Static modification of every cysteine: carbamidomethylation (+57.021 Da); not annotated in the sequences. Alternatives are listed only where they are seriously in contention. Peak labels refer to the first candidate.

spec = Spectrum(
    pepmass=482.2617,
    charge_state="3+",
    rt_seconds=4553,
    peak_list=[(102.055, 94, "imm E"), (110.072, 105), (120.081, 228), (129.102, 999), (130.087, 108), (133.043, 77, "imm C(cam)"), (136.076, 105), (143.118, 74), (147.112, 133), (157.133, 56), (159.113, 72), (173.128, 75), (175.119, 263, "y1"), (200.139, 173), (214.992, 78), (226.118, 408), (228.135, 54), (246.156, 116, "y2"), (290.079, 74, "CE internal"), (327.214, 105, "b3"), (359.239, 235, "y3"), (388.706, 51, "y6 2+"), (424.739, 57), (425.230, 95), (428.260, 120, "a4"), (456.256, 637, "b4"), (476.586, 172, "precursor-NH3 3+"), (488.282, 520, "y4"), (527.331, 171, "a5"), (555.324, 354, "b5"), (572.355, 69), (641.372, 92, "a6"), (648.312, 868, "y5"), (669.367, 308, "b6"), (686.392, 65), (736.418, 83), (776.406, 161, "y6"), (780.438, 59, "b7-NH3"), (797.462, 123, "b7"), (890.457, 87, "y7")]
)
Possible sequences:
  RGLEVNKCEIAR [high, 99%]
Modifications: only the fixed ones
Elemental formula: C59H105N21O19S
Calculated monoisotopic mass: 1443.7616 Da
Precursor error: +1.1 ppm
Explained intensity: 61%
Bonds covered: 9 of 11
Residues the ladder does not order: R1-L3

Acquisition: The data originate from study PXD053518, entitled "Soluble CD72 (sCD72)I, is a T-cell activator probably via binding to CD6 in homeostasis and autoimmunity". The sample was obtained from Homo sapiens. Activated CD4+ T cells incubated with V5-tagged sCD72, BS3 cross-linked, lysed, anti-V5 magnetic bead immunoprecipitation, peptide elution, SDS-PAGE silver stain, in-gel trypsin digestion, LC-MS/MS on Q Exactive, Proteome Discoverer. Experimental condition: material: activated CD4+ T cells; clinical group: healthy; extract: anti-V5 immunoprecipitation, in-gel tryptic digest. Digestion protease: trypsin. Spectra were acquired by HCD fragmentation; the instrument was Q Exactive HF.